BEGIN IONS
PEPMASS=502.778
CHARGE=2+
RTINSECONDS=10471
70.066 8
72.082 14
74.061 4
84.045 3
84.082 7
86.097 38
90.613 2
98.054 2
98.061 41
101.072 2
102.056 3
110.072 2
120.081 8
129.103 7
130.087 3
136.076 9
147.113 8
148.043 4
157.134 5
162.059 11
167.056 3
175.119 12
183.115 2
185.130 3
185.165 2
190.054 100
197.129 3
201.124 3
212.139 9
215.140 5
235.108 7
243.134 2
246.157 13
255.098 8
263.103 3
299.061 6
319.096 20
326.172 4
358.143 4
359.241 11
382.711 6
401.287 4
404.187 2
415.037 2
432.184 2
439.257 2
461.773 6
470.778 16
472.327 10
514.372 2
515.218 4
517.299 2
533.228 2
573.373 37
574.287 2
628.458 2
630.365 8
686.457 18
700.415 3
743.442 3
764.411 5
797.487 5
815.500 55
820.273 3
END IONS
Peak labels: y1 +R (175.12); y2 +A (246.16); y3 +I (359.24); y4 +L (472.33); y5 +T (573.37); y6 +L (686.46); y7 +E (815.50); b1 +[Acetyl]-M[Oxidation] (190.05); b2 +E (319.10); b3 +L (432.18); b4 +T (533.23); y7-H2O (797.49); b2-CH4SO (255.10); b4-H2O (515.22); a1 (162.06); a3 (404.19); parent-CH4SO^2 (470.78); internal-IA-CO (157.13); internal-IA (185.13); internal-LT-H2O (197.13); internal-LT (215.14); internal-EL (243.13); T immonium (74.06); E-H2O immonium (84.05); L/I immonium (86.10); E immonium (102.06)
Sequence: [Acetyl]-M[Oxidation]ELTLIAR, firm, 99%
Share of listed intensity explained: 65% | Cleavages seen: 7 of 7 | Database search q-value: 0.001 | Source protein: Vesicle-trafficking protein SEC22b (sec-22, Q94241) | Residues: 1-8 | Organism: Caenorhabditis elegans | Measured neutral mass: 1003.541 Da

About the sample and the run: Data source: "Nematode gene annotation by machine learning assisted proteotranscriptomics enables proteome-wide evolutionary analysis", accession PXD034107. Sample source (organism): Caenorhabditis elegans. Proteolysis was carried out with trypsin. Fragmentation: HCD; instrument: Q Exactive.